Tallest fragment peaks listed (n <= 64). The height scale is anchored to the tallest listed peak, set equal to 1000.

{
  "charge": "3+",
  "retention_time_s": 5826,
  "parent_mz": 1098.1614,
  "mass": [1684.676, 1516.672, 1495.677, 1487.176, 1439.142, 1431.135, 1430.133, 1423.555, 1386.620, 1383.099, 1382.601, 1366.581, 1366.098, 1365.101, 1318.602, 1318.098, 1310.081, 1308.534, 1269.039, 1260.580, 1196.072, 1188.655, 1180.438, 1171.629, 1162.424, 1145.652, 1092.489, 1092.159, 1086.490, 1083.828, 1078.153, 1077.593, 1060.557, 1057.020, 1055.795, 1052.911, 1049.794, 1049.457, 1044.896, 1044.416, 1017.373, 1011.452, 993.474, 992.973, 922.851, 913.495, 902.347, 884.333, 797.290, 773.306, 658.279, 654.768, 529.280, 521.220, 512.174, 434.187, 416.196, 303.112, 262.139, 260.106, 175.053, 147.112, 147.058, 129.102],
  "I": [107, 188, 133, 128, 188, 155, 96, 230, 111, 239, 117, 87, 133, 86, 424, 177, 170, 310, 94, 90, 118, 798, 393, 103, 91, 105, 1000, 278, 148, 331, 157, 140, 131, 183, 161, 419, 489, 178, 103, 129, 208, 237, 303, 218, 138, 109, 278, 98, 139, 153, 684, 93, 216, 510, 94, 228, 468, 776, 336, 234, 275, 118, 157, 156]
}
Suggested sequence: [Carbamyl]-MQILVERFKPYC[Carbamidomethyl]NFDKYDEDHSGDDK
Conf.: moderate
Ions assigned:
129.102 y1-18
147.058 a1
147.112 y1
175.053 b1
262.139 y2
303.112 b2
416.196 b3
434.187 y4
521.220 y5
529.280 b4
654.768 y11^2
658.279 y6
773.306 y7
797.290 PYC[Carbamidomethyl]NFD internal
884.333 y8-18
902.347 y8
913.495 b7
922.851 y15^2
992.973 b15^2
993.474 b15^2 isotope
1017.373 y9
1052.911 y17^2
1057.020 b16^2
1060.557 b8
1092.159 p-18^3
1092.489 p-17^3
1162.424 y10-18
1171.629 b9-17
1180.438 y10
1188.655 b9
1196.072 b18^2
1260.580 b19^2
1308.534 y11
1318.098 b20^2
1318.602 b20^2 isotope
1382.601 y22^2
1383.099 y22^2 isotope
1386.620 b21^2
1423.555 y12
1430.133 b22^2
1439.142 y23^2
1487.176 y24-17^2
1495.677 y24^2
1684.676 y14

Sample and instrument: The digesting enzyme was trypsin. The mass spectrometer used was Orbitrap Exploris 480, with HCD as the fragmentation method.